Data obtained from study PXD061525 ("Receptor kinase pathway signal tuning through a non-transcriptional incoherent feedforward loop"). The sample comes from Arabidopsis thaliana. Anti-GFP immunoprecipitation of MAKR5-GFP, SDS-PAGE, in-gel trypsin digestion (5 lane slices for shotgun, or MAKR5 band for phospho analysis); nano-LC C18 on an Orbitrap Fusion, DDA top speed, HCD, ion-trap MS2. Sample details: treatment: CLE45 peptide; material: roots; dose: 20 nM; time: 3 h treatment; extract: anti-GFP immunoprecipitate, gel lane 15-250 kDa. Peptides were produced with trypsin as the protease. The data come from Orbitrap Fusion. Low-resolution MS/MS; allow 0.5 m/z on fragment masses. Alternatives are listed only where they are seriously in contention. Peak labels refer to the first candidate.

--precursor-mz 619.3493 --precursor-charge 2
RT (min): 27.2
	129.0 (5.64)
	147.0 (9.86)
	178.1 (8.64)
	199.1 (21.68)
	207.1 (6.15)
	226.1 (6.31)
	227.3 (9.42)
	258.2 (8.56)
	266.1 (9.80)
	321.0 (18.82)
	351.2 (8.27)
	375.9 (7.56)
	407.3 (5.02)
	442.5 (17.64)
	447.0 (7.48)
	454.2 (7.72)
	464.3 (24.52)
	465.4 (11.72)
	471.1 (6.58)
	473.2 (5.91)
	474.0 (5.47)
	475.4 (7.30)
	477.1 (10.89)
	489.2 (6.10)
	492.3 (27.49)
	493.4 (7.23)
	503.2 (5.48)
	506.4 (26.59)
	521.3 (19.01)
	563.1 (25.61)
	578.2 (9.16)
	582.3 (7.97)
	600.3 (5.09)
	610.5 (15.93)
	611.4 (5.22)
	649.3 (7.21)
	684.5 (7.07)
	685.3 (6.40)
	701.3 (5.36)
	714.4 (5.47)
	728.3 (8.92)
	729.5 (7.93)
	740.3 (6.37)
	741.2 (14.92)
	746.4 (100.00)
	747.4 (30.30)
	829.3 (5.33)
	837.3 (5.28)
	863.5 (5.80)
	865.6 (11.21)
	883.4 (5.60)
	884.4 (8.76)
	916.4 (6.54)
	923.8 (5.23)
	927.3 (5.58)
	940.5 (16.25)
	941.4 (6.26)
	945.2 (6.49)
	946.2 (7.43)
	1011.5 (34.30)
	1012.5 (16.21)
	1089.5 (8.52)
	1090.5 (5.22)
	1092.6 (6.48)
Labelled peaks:
mz,ion
147.0,y1
477.1,y4
578.2,y5
649.3,y6
746.4,y7
883.4,y8
442.5,y8 2+
940.5,y9
1011.5,y10
506.4,y10 2+
563.1,y11 2+
227.3,b2
492.3,b5
258.2,y2-NH3
728.3,y7-H2O
199.1,a2
464.3,a5
610.5,parent-H2O 2+
493.4,b5 isotope
747.4,y7 isotope
941.4,y9 isotope
1012.5,y10 isotope
Likeliest peptide: LLAGHPATTTQK (very high)
Mods: none; Molecular formula: C54H92N16O17; Error: +1.1 ppm